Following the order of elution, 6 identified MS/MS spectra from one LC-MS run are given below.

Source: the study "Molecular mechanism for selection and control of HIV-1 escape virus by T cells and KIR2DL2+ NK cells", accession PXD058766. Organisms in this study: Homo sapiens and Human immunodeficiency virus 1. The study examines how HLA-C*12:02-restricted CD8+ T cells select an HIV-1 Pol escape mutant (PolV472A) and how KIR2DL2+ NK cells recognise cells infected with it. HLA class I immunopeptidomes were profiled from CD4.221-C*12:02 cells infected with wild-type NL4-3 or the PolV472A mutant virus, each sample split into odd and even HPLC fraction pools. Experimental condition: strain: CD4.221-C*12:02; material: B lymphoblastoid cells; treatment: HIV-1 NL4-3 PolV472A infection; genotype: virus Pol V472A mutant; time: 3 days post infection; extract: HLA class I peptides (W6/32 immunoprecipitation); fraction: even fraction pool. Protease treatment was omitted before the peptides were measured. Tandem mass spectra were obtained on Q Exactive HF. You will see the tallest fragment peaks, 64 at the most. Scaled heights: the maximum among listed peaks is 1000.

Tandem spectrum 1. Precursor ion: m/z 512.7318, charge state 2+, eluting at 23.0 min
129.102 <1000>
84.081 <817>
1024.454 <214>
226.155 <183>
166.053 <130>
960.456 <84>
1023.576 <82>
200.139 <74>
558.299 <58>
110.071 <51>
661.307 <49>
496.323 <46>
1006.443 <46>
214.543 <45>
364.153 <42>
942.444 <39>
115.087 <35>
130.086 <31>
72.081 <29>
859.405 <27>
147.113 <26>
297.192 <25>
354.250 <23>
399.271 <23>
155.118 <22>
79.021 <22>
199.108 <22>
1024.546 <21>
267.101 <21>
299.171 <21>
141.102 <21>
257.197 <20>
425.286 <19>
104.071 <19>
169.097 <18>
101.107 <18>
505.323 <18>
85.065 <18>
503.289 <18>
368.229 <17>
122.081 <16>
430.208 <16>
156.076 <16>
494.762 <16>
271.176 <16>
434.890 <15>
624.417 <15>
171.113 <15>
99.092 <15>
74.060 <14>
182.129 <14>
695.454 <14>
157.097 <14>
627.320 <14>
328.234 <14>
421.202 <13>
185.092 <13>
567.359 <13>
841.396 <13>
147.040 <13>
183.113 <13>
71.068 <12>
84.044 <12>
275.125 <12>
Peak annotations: imm T = 74.060, imm K-NH3 = 84.081, imm K = 101.107, y1 = 166.053, y2 = 267.101, y3 = 364.153, b8-H2O++ = 421.202, b8++ = 430.208, b5 = 558.299, b6 = 661.307, b8-H2O = 841.396, b8 = 859.405, parent = 1024.454
Possible identities:
1) RSKADCPTM[Oxidation] - good
Monoisotopic mass: 1023.4478 Da

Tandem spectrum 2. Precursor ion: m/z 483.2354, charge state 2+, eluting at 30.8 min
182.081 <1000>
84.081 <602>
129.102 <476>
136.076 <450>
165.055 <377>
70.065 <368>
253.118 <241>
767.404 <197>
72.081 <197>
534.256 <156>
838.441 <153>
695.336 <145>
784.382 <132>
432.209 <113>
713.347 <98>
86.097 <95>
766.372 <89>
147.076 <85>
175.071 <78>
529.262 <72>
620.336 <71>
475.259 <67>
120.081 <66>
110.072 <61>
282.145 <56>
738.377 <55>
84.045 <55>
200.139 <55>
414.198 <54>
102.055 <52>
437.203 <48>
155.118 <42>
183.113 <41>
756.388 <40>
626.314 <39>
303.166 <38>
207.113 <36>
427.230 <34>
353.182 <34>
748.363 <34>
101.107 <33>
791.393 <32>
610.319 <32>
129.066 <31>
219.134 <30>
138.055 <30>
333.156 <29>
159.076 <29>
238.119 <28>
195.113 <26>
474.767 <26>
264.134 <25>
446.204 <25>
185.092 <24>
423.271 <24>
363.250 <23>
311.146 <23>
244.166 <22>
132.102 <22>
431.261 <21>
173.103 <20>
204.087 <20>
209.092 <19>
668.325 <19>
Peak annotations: imm P = 70.065, imm E-H2O = 84.045, imm K-NH3 = 84.081, imm K = 101.107, imm E = 102.055, imm Y = 136.076, a2 = 147.076, int. SA = 159.076, b2 = 175.071, y1 = 182.081, int. PS = 185.092, int. PP = 195.113, y2 = 253.118, int. PPS-H2O = 264.134, int. PPS = 282.145, b3 = 303.166, int. PPSA = 353.182, b4-H2O = 414.198, b4 = 432.209, y4 = 437.203, b5 = 529.262, y5 = 534.256, b6 = 626.314, b7-H2O = 695.336, b7 = 713.347, a8 = 756.388, b8-H2O = 766.372, b8 = 784.382, y7 = 791.393
Possible identities:
1) SSKEPPSAY - good
Monoisotopic mass: 964.4502 Da

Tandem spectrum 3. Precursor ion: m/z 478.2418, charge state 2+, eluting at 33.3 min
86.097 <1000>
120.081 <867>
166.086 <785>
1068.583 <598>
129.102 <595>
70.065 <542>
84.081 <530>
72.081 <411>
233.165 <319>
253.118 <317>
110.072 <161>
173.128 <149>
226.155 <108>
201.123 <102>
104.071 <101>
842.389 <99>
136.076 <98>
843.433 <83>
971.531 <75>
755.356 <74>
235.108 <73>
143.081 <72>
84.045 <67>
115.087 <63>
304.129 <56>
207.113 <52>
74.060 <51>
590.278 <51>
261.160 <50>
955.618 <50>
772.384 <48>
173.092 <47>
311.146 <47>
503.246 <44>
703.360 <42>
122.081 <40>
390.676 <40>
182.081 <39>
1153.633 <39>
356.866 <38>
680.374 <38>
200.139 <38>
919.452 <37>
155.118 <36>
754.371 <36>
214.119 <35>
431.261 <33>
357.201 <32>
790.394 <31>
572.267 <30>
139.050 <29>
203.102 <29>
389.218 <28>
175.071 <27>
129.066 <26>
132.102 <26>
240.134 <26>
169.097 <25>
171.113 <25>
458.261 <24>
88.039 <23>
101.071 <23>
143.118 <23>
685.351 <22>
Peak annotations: imm T = 74.060, imm E-H2O = 84.045, imm K-NH3 = 84.081, imm L/I = 86.097, imm F = 120.081, y1 = 166.086, a2 = 173.128, int. SS = 175.071, b2 = 201.123, y2-H2O = 235.108, y2 = 253.118, b4 = 458.261, b7-H2O = 685.351, b7 = 703.360, y7 = 755.356, b8-H2O = 772.384, b8 = 790.394, y8 = 842.389
Possible identities:
1) LSKETGSSF - firm
Monoisotopic mass: 954.4658 Da

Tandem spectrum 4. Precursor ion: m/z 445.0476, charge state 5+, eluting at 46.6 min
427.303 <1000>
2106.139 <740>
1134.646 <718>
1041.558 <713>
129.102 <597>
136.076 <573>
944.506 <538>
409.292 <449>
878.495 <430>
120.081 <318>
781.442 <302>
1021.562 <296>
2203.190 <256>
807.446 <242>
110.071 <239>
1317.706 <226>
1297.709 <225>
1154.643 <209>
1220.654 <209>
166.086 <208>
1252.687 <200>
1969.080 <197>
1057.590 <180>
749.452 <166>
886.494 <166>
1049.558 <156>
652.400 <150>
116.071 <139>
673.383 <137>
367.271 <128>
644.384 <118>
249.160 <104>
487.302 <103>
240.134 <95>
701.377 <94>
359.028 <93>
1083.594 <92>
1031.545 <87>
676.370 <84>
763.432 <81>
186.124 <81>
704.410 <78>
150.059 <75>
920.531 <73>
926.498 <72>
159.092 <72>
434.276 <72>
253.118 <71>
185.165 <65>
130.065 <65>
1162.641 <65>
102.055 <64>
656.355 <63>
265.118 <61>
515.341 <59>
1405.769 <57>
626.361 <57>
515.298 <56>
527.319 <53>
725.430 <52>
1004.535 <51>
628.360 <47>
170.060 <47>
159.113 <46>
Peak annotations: a1 = 102.055, imm H = 110.071, y1 = 116.071, imm F = 120.081, imm Y = 136.076, imm W = 159.092, b2-H2O = 240.134, b4-H2O = 515.298, b5-H2O = 701.377, y6 = 749.452, y7 = 878.495, b7-H2O = 886.494, y8 = 1041.558, b8-H2O = 1049.558, y9 = 1154.643, b9-H2O = 1162.641, y10 = 1317.706, b15 = 1969.080, b16 = 2106.139
Possible identities:
1) EKKFWGKYLYEIARRHP - good
Monoisotopic mass: 2220.1956 Da

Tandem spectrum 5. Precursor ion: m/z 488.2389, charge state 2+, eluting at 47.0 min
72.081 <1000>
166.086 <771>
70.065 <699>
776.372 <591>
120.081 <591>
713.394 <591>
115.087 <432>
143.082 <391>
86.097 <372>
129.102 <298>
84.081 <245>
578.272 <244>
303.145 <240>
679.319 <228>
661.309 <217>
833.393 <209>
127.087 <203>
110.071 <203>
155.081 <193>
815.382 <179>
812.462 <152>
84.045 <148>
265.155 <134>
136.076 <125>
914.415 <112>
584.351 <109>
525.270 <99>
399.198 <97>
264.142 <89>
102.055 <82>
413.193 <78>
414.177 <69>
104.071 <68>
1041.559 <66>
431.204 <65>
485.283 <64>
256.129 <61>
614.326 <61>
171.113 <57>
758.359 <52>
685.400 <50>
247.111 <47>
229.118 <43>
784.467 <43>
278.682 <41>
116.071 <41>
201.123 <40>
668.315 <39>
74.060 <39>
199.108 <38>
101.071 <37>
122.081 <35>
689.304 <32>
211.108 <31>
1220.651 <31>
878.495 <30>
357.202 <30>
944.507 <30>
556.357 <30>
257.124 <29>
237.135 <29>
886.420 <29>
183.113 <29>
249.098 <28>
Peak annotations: imm P = 70.065, imm T = 74.060, imm Q-NH3 = 84.045, imm Q = 101.071, imm H = 110.071, a2 = 115.087, imm F = 120.081, int. GP-CO = 127.087, b2 = 143.082, int. GP = 155.081, y1 = 166.086, int. PT-CO = 171.113, int. PT = 199.108, int. GPT = 256.129, y2 = 303.145, y3-H2O = 413.193, y3-NH3 = 414.177, y3 = 431.204, y4 = 578.272, y5-H2O = 661.309, y5 = 679.319, y6-H2O = 758.359, y6 = 776.372, y7-H2O = 815.382, y7 = 833.393, y8-H2O = 886.420
Possible identities:
1) AAGPTFQHF - firm
Monoisotopic mass: 974.4610 Da

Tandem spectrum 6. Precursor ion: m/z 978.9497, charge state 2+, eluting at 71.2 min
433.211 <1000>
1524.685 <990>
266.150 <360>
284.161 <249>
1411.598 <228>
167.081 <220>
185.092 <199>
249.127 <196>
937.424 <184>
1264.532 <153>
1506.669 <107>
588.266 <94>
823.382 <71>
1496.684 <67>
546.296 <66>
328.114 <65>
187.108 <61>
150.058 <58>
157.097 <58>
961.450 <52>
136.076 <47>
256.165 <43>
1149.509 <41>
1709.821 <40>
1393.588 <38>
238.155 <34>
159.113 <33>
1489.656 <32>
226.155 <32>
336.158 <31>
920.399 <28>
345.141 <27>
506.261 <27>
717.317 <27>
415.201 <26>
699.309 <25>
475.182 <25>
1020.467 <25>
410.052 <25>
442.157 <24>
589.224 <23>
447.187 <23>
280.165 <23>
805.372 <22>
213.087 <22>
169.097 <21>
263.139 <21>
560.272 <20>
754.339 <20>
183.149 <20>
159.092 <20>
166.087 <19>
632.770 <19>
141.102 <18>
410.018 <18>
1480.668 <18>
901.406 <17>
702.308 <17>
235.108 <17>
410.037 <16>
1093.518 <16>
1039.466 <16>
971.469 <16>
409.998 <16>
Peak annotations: y1 = 150.058, int. PS-CO = 157.097, int. SV-CO = 159.113, int. PS-H2O = 167.081, int. SV-H2O = 169.097, int. PS = 185.092, int. SV = 187.108, int. PD = 213.087, y2 = 249.127, int. PSV-H2O = 266.150, int. PSV = 284.161, int. PDD = 328.114, y3 = 336.158, int. TEN = 345.141, y4-H2O = 415.201, y4 = 433.211, int. NPDD = 442.157, int. PDDF = 475.182, b4 = 506.261, y5 = 546.296, int. PDDFL = 588.266, b11++ = 632.770, b13-NH3++ = 754.339, b7-H2O = 805.372, b7 = 823.382, b8-NH3 = 920.399, b8 = 937.424, y9 = 1020.467, b10 = 1149.509, b11 = 1264.532, b12-H2O = 1393.588, b12 = 1411.598, a13 = 1496.684, b13-H2O = 1506.669, b13 = 1524.685
Possible identities:
1) KTFESTENPDDFLPSVM - firm
Monoisotopic mass: 1955.8823 Da